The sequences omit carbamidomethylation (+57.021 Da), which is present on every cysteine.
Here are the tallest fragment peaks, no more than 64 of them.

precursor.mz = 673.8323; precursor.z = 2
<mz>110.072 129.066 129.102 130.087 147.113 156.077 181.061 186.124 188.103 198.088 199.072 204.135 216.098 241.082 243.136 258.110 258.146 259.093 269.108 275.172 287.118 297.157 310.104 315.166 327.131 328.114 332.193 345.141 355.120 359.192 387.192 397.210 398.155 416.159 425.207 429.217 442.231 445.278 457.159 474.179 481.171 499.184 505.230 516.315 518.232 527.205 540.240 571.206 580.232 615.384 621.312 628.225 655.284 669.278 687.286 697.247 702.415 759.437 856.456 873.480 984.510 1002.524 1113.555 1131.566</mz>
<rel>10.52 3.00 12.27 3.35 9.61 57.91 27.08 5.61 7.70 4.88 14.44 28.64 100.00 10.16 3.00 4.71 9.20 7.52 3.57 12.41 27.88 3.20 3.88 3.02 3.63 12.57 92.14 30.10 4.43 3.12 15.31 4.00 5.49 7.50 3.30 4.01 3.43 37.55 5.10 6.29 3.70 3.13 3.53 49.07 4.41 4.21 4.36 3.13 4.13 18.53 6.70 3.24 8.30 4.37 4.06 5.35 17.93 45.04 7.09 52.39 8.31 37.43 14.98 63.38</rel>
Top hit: SQEENGSVAIGAGK (very high, 99%)
Modified residues: none | Formula: C54H91N17O23 | Backbone bonds with an ion: 12 of 13 | Measured neutral mass: 1345.650 Da
Peak identities: {"int GA": 129.066, "y1-H2O": 129.102, "y1-NH3": 130.087, "y1": 147.113, "y2-H2O": 186.124, "a2": 188.103, "b2-H2O": 198.088, "b2-NH3": 199.072, "y2": 204.135, "b2": 216.098, "int EE-H2O": 241.082, "int QE": 258.110, "y3-NH3": 258.146, "int EE": 259.093, "y3": 275.172, "y4-NH3": 315.166, "b3-H2O": 327.131, "b3-NH3": 328.114, "y4": 332.193, "b3": 345.141, "y5": 445.278, "b4-NH3": 457.159, "b4": 474.179, "y6": 516.315, "y7": 615.384, "y13-H2O 2+": 621.312, "b6-NH3": 628.225, "y8": 702.415, "y9": 759.437, "y10-NH3": 856.456, "y10": 873.480, "y11-H2O": 984.510, "y11": 1002.524, "y12-H2O": 1113.555, "y12": 1131.566}

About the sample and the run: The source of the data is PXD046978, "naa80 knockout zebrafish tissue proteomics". Species: Danio rerio. Conditions of this sample: material: gut; genotype: wild type. Proteins were proteolysed with trypsin. These are HCD spectra acquired on Orbitrap Exploris 480.